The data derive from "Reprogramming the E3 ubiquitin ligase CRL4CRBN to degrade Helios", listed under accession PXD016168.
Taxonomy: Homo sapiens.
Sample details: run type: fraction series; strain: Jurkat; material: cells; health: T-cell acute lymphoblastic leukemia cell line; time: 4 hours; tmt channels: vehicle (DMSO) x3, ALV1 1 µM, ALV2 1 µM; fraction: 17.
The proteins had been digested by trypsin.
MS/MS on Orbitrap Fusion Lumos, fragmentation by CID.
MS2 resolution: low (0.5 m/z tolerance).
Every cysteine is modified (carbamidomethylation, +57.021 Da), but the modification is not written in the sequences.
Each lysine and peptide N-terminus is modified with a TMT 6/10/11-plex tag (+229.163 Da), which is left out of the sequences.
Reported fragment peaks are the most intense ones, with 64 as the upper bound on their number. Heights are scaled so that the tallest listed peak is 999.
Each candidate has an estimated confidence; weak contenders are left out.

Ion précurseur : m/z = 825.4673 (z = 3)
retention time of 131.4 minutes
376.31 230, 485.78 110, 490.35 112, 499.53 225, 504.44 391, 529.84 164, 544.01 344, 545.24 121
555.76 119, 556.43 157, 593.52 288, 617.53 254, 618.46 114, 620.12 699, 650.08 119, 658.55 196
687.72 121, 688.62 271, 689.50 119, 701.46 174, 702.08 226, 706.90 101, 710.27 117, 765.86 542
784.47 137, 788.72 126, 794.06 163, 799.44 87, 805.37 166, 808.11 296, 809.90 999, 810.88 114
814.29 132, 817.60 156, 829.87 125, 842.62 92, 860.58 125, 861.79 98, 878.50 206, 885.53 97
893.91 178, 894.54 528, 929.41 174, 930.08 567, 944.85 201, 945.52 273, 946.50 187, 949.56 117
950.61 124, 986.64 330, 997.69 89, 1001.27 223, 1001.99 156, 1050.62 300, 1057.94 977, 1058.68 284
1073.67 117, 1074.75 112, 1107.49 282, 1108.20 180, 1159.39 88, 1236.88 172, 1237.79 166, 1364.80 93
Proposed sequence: MAIITTHLQYQQEAIQK [almost certain, 99%]
Precursor mass error: +1.3 ppm; Share of listed intensity explained: 42%; Cleavages seen: 13 of 16; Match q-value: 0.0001; Protein: BLOC-1-related complex subunit 7 (BORCS7, Q96B45); Location: 73-89; Taxon: Homo sapiens; Order taken from the database: A2-I4
Labelled peaks: 1057.94 [y16++] | 620.12 [b9++] | 765.86 [b11++] | 504.44 [y2] | 808.11 [y11++] | 945.52 [y6] | 688.62 [y4] | 617.53 [y3] | 376.31 [y1] | 499.53 [b7++] | 658.55 [b4] | 946.50 [y6 iso1] | 701.46 [b10++] | 1236.88 [y8] | 1237.79 [y8 iso1] | 817.60 [y5] | 860.58 [b6] | 829.87 [b12++] | 689.50 [y4 iso1] | 1073.67 [y7] | 618.46 [y3 iso1] | 1364.80 [y9] | 842.62 [b6-H2O] | 997.69 [b7]